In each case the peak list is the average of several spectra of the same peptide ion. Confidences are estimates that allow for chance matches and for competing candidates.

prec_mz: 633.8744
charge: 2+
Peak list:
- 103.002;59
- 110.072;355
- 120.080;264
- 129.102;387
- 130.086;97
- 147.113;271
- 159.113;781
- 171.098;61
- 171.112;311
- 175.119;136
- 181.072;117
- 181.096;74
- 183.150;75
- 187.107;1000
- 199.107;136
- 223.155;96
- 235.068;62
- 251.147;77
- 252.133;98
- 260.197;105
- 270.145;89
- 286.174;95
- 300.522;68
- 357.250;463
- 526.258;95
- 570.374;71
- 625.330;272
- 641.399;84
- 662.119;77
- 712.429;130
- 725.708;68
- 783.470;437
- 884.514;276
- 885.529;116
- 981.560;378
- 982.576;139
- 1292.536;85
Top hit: SVVPTAAANVPLK
Estimated confidence: 99%
Modifications: none
Monoisotopic mass: 1265.7343 Da
Bonds covered: 10 of 12
From protein: Complement C4-B (C4b, P01029)
Organism: Mus musculus
Peak labels: 187.107 b2, 159.113 a2, 357.250 y3, 783.470 y8, 129.102 y1-H2O, 981.560 y10, 171.112 PT-CO internal, 884.514 y9, 147.113 y1, 982.576 y10 isotope, 199.107 PT internal, 712.429 y7, 885.529 y9 isotope, 260.197 y2, 252.133 PTA-H2O internal, 130.086 y1-NH3, 286.174 b3, 526.258 PTAAAN internal, 270.145 PTA internal, 641.399 y6, 181.096 PT-H2O internal, 570.374 y5

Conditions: Species of origin: Mus musculus. Fragmentation mode: HCD.